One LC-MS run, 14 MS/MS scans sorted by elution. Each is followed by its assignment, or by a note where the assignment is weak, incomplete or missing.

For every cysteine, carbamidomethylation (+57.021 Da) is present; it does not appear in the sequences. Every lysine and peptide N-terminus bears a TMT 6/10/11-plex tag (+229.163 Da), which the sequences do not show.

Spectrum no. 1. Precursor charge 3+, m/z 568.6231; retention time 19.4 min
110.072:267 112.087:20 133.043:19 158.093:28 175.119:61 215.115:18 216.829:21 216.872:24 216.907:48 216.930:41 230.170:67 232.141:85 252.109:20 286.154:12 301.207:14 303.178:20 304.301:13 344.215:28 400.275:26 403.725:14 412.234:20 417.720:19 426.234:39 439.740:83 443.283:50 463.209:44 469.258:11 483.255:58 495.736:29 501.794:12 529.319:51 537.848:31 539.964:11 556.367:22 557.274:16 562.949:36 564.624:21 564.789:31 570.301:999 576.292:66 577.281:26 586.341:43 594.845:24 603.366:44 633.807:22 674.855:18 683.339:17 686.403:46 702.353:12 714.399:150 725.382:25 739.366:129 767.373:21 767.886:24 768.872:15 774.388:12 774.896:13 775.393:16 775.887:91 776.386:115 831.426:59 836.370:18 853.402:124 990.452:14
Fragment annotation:
- 175.119: y1+ +R
- 232.141: y2+ +G
- 303.178: y3+ +A
- 463.209: y4+ +C
- 576.292: y5+ +L
- 853.402: y7+ +NY
- 990.452: y8+ +H
- 495.736: y8++
- 301.207: b1+ +A
- 400.275: b2+ +V
- 529.319: b3+ +E
- 586.341: b4+ +G
- 714.399: b5+ +Q
- 426.234: b6++ +H
- 483.255: b7++ +N
- 564.789: b8++ +Y
- 158.093: y1-NH3+
- 215.115: y2-NH3+
- 286.154: y3-NH3+
- 836.370: y7-NH3+
- 417.720: b6-NH3++
- 686.403: a5+
- 562.949: p-NH3+++
- 110.072: Imm-H
- 112.087: Imm-R-NH3
- 133.043: Imm-C(cam)
- 230.170: whole tag
Interpretation: AVEGQHNYLCAGR
Match probability: 0.99
Intensity explained: 39%; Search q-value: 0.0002

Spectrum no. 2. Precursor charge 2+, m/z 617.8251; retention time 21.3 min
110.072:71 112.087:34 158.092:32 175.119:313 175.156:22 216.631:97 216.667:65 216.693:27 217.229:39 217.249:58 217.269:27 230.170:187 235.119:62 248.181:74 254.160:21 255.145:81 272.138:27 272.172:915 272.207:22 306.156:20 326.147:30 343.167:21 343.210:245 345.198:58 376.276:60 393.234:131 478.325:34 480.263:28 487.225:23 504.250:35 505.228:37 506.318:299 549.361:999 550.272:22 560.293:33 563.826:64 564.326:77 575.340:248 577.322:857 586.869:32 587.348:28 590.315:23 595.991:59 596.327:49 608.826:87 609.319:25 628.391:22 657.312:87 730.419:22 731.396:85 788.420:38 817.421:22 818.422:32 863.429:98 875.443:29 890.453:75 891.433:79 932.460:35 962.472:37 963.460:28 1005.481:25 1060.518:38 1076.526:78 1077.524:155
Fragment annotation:
- 175.119: y1+ +R
- 504.250: y5+
- 730.419: y7+ +LI
- 890.453: y8+ +C
- 345.198: b1+ +D
- 505.228: b2+ +C
- 731.396: b4+ +LI
- 788.420: b5+ +G
- 875.443: b6+ +S
- 932.460: b7+ +G
- 1060.518: b8+ +Q
- 158.092: y1-NH3+
- 343.167: y3-NH3+
- 487.225: b2-H2O+
- 590.315: a3+
- 608.826: p-H2O++
- 609.319: p-NH3++
- 112.087: Imm-R-NH3
- 230.170: whole tag
Interpretation: DCLIGSGQR
Match probability: 0.90
Intensity explained: 18%; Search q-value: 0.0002; Taxon: Rattus norvegicus

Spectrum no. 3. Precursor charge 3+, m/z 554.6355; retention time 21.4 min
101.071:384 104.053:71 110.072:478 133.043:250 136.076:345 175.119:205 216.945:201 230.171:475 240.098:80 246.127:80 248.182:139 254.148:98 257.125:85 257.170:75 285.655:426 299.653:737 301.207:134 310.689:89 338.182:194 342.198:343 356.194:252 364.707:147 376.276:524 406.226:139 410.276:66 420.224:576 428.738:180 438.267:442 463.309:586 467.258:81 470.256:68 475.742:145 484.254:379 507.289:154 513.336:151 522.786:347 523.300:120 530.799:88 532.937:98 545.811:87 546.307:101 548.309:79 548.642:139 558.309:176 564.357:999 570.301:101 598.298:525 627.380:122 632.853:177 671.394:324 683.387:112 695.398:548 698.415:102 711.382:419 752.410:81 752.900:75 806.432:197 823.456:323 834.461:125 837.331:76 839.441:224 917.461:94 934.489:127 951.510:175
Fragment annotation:
- 376.276: y1+ +K
- 463.309: y2+ +S
- 564.357: y3+ +T
- 695.398: y4+ +M
- 823.456: y5+ +Q
- 951.510: y6+ +Q
- 301.207: b1+ +A
- 438.267: b2+ +H
- 598.298: b3+ +C
- 299.653: b3++
- 711.382: b4+ +I
- 356.194: b4++
- 839.441: b5+ +Q
- 420.224: b5++
- 484.254: b6++ +Q
- 806.432: y5-NH3+
- 934.489: y6-NH3+
- 467.258: y6-H2O++
- 475.742: b6-NH3++
- 410.276: a2+
- 570.301: a3+
- 683.387: a4+
- 257.125: internal-QQ
- 101.071: Imm-Q
- 104.053: Imm-M
- 110.072: Imm-H
- 133.043: Imm-C(cam)
- 230.171: whole tag
Interpretation: AHCIQQMTSK
Match probability: 0.99
Intensity explained: 63%; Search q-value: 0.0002
Another precursor seems to contribute: AAEGLYQANHK (3+, m/z 553.98): y2+ 513.336, b4+ 558.309, y3+ 627.380, b5+ 671.394, y4+ 698.415, b6+ 834.461

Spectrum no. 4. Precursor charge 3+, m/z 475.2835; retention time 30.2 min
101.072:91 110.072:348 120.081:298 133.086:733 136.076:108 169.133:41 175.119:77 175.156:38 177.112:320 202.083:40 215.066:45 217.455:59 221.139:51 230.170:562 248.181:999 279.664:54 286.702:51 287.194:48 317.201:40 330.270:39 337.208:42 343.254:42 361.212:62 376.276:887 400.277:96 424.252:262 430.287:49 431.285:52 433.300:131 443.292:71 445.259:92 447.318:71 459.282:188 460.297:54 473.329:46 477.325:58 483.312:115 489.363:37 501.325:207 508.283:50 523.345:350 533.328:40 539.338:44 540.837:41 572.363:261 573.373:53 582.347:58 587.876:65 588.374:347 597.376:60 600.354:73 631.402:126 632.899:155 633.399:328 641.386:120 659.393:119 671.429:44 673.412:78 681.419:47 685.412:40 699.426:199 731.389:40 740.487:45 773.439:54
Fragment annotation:
- 376.276: y1+ +K
- 523.345: y2+ +F
- 287.194: b1+ +G
- 400.277: b2+ +L
- 501.325: b3+ +T
- 572.363: b4+ +A
- 659.393: b5+ +S
- 773.439: b6+ +N
- 633.399: y3-H2O+
- 483.312: b3-H2O+
- 641.386: b5-H2O+
- 473.329: a3+
- 631.402: a5+
- 101.072: Imm-Q
- 120.081: Imm-F
- 230.170: whole tag
Interpretation: GLTASNQFK
Match probability: 0.99
Intensity explained: 39%; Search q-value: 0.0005; Taxon: Rattus norvegicus

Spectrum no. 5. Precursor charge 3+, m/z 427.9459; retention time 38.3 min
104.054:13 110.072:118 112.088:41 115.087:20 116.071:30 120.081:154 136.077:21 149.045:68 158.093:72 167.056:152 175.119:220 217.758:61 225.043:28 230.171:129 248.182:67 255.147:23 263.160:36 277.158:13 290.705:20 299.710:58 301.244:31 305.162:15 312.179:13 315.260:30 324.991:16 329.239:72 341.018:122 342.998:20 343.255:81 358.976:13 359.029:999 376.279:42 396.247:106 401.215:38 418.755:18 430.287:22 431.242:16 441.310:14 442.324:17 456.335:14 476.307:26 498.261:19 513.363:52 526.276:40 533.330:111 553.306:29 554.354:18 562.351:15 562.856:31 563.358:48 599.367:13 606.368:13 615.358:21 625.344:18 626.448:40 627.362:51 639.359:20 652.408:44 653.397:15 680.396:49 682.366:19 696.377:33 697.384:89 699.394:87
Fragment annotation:
- 175.119: y1+ +R
- 401.215: y3+ +PE
- 343.255: b1+ +L
- 456.335: b2+ +L
- 513.363: b3+ +G
- 626.448: b4+ +L
- 441.310: b6++ +VR
- 554.354: b8++ +PE
- 158.093: y1-NH3+
- 639.359: y5-NH3+
- 315.260: a1+
- 112.088: Imm-R-NH3
- 230.171: whole tag
Interpretation: LLGLVRPER
Match probability: 0.95
Intensity explained: 19%; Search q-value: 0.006; Taxon: Rattus norvegicus

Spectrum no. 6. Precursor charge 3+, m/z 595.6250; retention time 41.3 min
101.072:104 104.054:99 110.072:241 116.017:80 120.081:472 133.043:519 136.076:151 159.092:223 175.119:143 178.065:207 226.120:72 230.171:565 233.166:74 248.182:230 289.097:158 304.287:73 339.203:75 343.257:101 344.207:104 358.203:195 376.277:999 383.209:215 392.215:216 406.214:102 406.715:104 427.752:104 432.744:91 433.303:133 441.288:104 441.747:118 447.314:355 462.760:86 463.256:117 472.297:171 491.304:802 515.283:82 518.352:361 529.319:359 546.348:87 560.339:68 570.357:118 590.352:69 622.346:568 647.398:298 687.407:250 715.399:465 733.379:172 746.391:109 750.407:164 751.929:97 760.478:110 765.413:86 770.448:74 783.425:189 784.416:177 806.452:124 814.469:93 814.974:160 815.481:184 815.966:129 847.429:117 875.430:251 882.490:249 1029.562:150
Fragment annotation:
- 376.277: y1+ +K
- 491.304: y2+ +D
- 622.346: y3+ +M
- 750.407: y4+ +Q
- 343.257: b1+ +L
- 472.297: b2+ +E
- 529.319: b3+ +G
- 715.399: b4+ +W
- 875.430: b5+ +C
- 733.379: y4-NH3+
- 687.407: a4+
- 101.072: Imm-Q
- 104.054: Imm-M
- 133.043: Imm-C(cam)
- 159.092: Imm-W
- 230.171: whole tag
Interpretation: LEGWCCQMDK
Match probability: 0.99
Intensity explained: 45%; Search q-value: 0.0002; Taxon: Rattus norvegicus

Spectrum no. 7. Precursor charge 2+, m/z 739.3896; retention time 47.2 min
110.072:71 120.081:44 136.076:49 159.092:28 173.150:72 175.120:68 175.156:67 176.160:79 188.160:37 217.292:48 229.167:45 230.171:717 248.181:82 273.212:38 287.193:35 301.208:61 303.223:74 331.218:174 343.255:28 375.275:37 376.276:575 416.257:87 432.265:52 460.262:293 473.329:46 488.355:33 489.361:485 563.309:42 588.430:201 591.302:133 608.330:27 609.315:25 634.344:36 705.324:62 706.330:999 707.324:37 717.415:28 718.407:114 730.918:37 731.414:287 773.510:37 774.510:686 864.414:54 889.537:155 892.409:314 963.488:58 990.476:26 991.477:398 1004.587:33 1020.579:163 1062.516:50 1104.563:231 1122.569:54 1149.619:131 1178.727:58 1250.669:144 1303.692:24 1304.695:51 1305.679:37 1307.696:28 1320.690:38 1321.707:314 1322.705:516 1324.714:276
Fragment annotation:
- 175.120: y1+ +R
- 416.257: b1+ +W
- 1062.516: b7+
- 159.092: Imm-W
- 230.171: whole tag
Interpretation: WISAMEDQLR
Match probability: 0.90
Intensity explained: 10%; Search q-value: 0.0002

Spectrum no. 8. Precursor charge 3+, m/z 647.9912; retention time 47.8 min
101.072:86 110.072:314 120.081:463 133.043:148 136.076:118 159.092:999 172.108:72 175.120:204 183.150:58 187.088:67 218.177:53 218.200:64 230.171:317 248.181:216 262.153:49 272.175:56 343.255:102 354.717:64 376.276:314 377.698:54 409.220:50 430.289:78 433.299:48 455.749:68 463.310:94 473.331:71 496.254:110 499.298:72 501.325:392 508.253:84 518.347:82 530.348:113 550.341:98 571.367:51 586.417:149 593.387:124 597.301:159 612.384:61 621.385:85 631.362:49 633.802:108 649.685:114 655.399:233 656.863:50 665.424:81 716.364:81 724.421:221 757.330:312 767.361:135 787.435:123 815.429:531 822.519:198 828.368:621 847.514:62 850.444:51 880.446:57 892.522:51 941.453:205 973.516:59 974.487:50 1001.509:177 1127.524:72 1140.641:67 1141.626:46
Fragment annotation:
- 175.120: y1+ +R
- 262.153: y2+ +S
- 409.220: y3+ +F
- 496.254: y4+ +S
- 597.301: y5+ +T
- 757.330: y6+ +C
- 828.368: y7+ +A
- 941.453: y8+ +L
- 1127.524: y9+ +W
- 343.255: b1+ +L
- 430.289: b2+ +S
- 501.325: b3+ +A
- 655.399: b5+ +PG
- 815.429: b6+ +C
- 1001.509: b7+ +W
- 473.331: a3+
- 787.435: a6+
- 973.516: a7+
- 120.081: Imm-F
- 133.043: Imm-C(cam)
- 159.092: Imm-W
- 230.171: whole tag
Interpretation: LSAPGCWLACTSFSR
Match probability: 0.99
Intensity explained: 57%; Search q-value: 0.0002

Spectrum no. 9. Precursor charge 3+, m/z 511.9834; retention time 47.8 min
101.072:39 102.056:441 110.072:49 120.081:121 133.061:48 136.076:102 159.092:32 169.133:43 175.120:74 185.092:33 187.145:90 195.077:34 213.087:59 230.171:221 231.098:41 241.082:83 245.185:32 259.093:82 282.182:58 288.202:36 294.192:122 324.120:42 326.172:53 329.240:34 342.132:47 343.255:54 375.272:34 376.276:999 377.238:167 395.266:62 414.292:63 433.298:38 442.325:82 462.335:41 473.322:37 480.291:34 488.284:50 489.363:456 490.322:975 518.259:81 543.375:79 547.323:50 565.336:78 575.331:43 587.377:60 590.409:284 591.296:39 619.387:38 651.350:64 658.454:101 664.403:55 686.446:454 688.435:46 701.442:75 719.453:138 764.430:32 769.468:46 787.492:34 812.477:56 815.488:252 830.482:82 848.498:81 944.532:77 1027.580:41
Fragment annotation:
- 376.276: y1+ +K
- 489.363: y2+ +L
- 245.185: y2++
- 590.409: y3+ +T
- 719.453: y4+ +E
- 343.255: b1+ +L
- 815.488: b5+
- 944.532: b6+ +E
- 701.442: y4-H2O+
- 1027.580: b7-H2O+
- 543.375: a3+
- 787.492: a5+
- 102.056: Imm-E
- 230.171: whole tag
Interpretation: LLDMIETLK
Match probability: 0.95
Intensity explained: 42%; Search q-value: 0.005; Taxon: Rattus norvegicus
Another precursor seems to contribute: VLTPELYAELR (3+, m/z 511.64): y1+ 175.120, y2+ 288.202, b2+ 442.325, y4+ 488.284, y5+ 651.350, y6+ 764.430, b5+ 769.468

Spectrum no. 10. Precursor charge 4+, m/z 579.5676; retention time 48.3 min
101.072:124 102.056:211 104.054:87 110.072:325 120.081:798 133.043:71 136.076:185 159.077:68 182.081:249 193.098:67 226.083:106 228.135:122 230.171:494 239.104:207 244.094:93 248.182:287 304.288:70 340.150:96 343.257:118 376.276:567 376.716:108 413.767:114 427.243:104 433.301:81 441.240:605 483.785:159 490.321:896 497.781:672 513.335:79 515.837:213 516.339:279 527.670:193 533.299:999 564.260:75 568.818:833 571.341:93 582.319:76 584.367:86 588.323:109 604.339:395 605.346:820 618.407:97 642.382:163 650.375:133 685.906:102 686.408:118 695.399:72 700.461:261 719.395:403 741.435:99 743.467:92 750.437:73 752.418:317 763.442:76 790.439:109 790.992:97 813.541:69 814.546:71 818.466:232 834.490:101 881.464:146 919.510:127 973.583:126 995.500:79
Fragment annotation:
- 376.276: y1+ +K
- 490.321: y2+ +N
- 605.346: y3+ +D
- 995.500: y6+ +NEF
- 582.319: b4+
- 695.399: b5+ +I
- 752.418: b6+ +G
- 376.716: b6++
- 881.464: b7+ +E
- 441.240: b7++
- 497.781: b8++ +L
- 533.299: b9++ +A
- 568.818: b10++ +A
- 604.339: b11++ +A
- 588.323: y3-NH3+
- 159.077: internal-TG
- 226.083: internal-NE-H2O
- 228.135: internal-LN
- 244.094: internal-NE
- 102.056: Imm-E
- 110.072: Imm-H
- 120.081: Imm-F
- 230.171: whole tag
Interpretation: GHTGIGELAAALNEFDNK
Match probability: 0.98
Intensity explained: 61%; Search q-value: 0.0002

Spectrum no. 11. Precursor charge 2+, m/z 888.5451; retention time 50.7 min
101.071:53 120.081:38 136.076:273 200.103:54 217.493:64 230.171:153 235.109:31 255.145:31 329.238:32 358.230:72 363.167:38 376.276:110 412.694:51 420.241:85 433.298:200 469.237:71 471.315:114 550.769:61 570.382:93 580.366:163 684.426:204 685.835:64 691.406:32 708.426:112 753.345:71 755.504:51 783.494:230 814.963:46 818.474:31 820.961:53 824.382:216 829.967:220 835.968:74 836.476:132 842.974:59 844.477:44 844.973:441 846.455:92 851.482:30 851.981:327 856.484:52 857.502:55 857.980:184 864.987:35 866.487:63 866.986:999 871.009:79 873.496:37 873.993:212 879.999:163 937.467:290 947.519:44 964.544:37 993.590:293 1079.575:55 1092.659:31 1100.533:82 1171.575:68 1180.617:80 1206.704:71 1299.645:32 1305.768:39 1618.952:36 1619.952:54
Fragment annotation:
- 993.590: y9+
- 1092.659: y10+ +V
- 1206.704: y11+ +N
- 1305.768: y12+ +V
- 358.230: b2+ +GA
- 471.315: b3+ +L
- 570.382: b4+ +V
- 684.426: b5+ +N
- 783.494: b6+ +V
- 255.145: y2-NH3+
- 755.504: a6+
- 120.081: Imm-F
- 230.171: whole tag
Interpretation: GALVNVPPPFLGLPR
Match probability: 0.90
Intensity explained: 19%; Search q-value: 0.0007

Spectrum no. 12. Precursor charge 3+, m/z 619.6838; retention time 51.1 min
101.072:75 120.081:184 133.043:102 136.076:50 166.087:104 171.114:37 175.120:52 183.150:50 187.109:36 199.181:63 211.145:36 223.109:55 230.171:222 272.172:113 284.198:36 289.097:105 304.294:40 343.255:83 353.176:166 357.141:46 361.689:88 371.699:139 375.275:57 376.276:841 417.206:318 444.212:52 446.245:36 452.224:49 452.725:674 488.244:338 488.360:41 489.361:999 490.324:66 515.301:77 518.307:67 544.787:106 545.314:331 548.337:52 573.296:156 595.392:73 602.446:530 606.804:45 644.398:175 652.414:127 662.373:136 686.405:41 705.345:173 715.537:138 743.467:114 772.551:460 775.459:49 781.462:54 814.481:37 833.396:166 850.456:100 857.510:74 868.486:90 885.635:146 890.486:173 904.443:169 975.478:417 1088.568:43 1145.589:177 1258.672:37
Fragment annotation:
- 175.120: y1+ +R
- 272.172: y2+ +P
- 595.392: y5+ +PLI
- 652.414: y6+ +G
- 781.462: y7+ +E
- 868.486: y8+ +S
- 343.255: b1+ +I
- 515.301: b3+ +GD
- 662.373: b4+ +F
- 775.459: b5+ +I
- 890.486: b6+ +D
- 120.081: Imm-F
- 230.171: whole tag
Interpretation: IGDFIDVSEGPLIPR
Match probability: 0.90
Intensity explained: 14%; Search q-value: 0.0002; Taxon: Rattus norvegicus

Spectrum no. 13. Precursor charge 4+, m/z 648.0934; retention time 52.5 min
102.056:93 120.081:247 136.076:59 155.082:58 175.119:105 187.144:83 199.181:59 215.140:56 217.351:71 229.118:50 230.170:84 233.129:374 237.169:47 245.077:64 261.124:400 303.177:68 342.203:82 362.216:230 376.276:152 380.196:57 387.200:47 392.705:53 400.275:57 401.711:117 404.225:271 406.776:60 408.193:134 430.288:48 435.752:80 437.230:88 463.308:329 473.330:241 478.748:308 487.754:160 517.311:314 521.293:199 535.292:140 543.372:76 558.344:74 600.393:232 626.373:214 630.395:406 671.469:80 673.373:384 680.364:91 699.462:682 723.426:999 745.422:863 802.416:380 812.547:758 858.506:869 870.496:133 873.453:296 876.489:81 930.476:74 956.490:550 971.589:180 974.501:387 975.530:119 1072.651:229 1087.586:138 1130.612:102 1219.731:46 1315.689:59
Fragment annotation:
- 376.276: y1+ +K
- 473.330: y2+ +P
- 237.169: y2++
- 673.373: b4+
- 102.056: Imm-E
- 230.170: whole tag
Interpretation: NSEICQEVQAICDALGVPK
Match probability: 0.60
Alternatives: anything else [0.40]
Another precursor seems to contribute: GIGTDEATIIDIITQR (3+, m/z 649.03): y1+ 175.119, y2+ 303.177, b2+ 400.275, y3+ 404.225, y4+ 517.311, b4+ 558.344, y5+ 630.395, y6+ 745.422, b6+ 802.416, y7+ 858.506, b7+ 873.453, y8+ 971.589, b8+ 974.501, b9+ 1087.586, b11+ 1315.689

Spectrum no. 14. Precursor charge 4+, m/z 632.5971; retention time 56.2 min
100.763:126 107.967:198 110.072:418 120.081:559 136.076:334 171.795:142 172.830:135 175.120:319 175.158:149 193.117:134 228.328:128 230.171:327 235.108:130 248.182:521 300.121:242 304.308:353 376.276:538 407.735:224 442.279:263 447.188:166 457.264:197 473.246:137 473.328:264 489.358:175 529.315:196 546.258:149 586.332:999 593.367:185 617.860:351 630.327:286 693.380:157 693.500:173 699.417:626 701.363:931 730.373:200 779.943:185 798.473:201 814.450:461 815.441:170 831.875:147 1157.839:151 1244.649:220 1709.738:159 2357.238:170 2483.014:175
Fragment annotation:
- 175.120: y1+ +R
- 442.279: y4+ +PIG
- 529.315: y5+ +S
- 586.332: y6+ +G
- 699.417: y7+ +L
- 798.473: y8+ +V
- 1244.649: y12+
- 630.327: b4+
- 701.363: b5+ +A
- 814.450: b6+ +L
- 300.121: internal-PSD
- 447.188: internal-PSDF
- 546.258: internal-PSDFV
- 120.081: Imm-F
- 230.171: whole tag
Interpretation: DDAVALVDAIAPSDFVLGSPIGR
Match probability: 0.90
Intensity explained: 48%; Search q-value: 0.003; Taxon: Rattus norvegicus

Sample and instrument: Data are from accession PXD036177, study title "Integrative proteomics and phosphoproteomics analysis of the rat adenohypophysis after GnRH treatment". The sample is from Rattus norvegicus. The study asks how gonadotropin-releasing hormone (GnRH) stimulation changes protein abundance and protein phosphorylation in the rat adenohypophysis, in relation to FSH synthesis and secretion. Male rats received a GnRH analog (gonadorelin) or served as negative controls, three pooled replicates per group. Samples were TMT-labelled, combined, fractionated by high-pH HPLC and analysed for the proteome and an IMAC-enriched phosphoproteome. Recorded for this sample: material: adenohypophysis; multiplexed conditions: negative control and GnRH (gonadorelin) treated. Enzyme used for proteolysis: trypsin. Acquisition details: instrument Q Exactive HF, fragmentation HCD.